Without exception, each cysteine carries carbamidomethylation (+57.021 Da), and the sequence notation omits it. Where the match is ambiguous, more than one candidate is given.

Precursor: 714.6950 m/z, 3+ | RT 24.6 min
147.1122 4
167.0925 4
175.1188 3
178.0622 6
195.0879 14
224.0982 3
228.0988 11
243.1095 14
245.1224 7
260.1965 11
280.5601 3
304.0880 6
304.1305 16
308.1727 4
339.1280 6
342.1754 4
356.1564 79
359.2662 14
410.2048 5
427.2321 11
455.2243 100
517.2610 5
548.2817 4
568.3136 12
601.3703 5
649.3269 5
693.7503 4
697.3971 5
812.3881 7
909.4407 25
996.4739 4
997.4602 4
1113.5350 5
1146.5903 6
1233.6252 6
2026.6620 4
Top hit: GHLSRPEAQGLSPYTTSANR
Conf.: 0.90
PTMs: none
Mass error: +0.8 ppm
Explained intensity: 44%
Protein: Metastasis associated 1 family member 2 (MTA2, Q1RMW3)
Protein positions: 424-443
Protein's organism: Bos taurus
Observed mass: 2141.063 Da
Order not shown by the fragments: G1-H2, S4-G10, T16-N19
Peak annotations:
147.1122 4 unknown
167.0925 4 a2
175.1188 3 y1
178.0622 6 unknown
195.0879 14 b2
224.0982 3 unknown
228.0988 11 unknown
243.1095 14 unknown
245.1224 7 unknown
260.1965 11 unknown
280.5601 3 unknown
304.0880 6 unknown
304.1305 16 unknown
308.1727 4 b3
339.1280 6 unknown
342.1754 4 unknown
356.1564 79 unknown
359.2662 14 unknown
410.2048 5 unknown
427.2321 11 unknown
455.2243 100 y8 2+
517.2610 5 b10 2+
548.2817 4 y5
568.3136 12 unknown
601.3703 5 unknown
649.3269 5 y6
693.7503 4 unknown
697.3971 5 unknown
812.3881 7 y7
909.4407 25 y8
996.4739 4 y9
997.4602 4 unknown
1113.5350 5 unknown
1146.5903 6 b11
1233.6252 6 b12
2026.6620 4 unknown

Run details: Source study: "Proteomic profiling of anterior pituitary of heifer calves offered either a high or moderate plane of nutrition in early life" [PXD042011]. Sample origin: Bos taurus. Peptides were produced with trypsin as the protease. Spectra were recorded on Q Exactive HF using HCD fragmentation.